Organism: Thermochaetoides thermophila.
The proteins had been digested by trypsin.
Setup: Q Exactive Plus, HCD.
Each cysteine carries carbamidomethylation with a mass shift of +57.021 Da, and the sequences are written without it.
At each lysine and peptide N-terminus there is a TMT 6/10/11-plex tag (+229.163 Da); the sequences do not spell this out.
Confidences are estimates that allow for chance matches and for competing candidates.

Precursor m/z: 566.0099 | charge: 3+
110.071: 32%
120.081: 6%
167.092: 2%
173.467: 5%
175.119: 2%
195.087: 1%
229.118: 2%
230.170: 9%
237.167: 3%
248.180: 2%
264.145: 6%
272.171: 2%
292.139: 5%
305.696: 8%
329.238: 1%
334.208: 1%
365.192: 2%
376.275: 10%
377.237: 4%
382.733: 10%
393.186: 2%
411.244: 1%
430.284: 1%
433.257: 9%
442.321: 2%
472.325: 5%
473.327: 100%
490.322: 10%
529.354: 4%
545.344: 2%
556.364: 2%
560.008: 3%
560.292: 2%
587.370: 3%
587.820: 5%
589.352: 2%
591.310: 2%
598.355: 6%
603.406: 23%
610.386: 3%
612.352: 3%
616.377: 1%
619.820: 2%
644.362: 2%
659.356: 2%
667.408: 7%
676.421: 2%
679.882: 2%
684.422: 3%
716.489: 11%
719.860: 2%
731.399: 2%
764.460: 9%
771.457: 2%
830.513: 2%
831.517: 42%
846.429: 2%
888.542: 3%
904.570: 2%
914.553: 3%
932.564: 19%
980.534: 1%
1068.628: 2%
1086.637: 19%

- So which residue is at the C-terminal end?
  The residue is lysine (K).

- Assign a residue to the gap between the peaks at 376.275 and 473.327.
  It works out to 97.052, which fits proline (P) (residue mass 97.053).

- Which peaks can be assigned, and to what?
  y1 +K 376.275 | y2 +P 473.327 | y2++ 237.167 | y3 +H 610.386 | y3++ 305.696 | y4 +G 667.408 | y4++ 334.208 | y5 +P 764.460 | y5++ 382.733 | y6++ +T 433.257 | y7 +D 980.534 | b1 +F 377.237 | b2 +L 490.322 | b3 +L 603.406 | b4 +I 716.489 | b5 +D 831.517 | b6 +T 932.564 | b8 +PG 1086.637 | b9++ +H 612.352 | b6-H2O 914.553 | b8-H2O 1068.628 | a6 904.570 | precursor-H2O+++ 560.008 | internal-GH-CO 167.092 | internal-GH 195.087 | internal-ID 229.118 | internal-PGH 292.139 | internal-TPGH 393.186 | imm H 110.071 | imm F 120.081 | cleaved tag 230.170

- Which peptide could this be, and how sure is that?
  FLLIDTPGHPK
Chance of being right: 99%

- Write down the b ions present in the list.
  b1, b2, b3, b4, b5, b6, b8 and b9.

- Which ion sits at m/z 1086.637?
  That's b8 at m/z 1086.637, in other words the first 8 residues (FLLIDTPG), charge 1+.

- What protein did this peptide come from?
  Signal recognition particle receptor subunit beta (CTHT_0022040, G0S401, Chaetomium thermophilum), residues 141 to 151.

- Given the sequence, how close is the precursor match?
  The calculated m/z is 566.0115, so the error is -2.7 ppm.